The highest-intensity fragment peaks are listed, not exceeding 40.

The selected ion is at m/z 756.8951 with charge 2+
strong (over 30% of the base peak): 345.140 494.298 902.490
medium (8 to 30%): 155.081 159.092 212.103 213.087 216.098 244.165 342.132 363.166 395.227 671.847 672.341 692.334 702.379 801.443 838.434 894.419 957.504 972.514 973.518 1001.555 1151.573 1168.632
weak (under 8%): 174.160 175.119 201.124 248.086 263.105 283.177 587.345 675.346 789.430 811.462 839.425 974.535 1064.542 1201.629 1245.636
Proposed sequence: LGPDEVTVDIDAIR
ID confidence: 0.99
Modified residues: none | Formula: C65H109N17O24 | Theoretical neutral mass: 1511.7831 Da | Error: -4.9 ppm | Intensity explained: 22% | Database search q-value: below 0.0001 | Precursor neutral mass: 1511.776 Da
Peak labels: 175.119 [y1], 342.132 [int PDE], 587.345 [y5], 671.847 [y12^2], 702.379 [y6], 801.443 [y7], 902.490 [y8], 1001.555 [y9], 1245.636 [y11]

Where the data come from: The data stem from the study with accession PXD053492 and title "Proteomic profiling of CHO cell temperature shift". Organism: Cricetulus griseus. Conditions of this sample: strain: CHO-K1 (monoclonal antibody producing); material: cells; medium: SFM-II; treatment: 37 °C (no shift). Protease: trypsin. Instrument: Orbitrap Eclipse (fragmentation by HCD).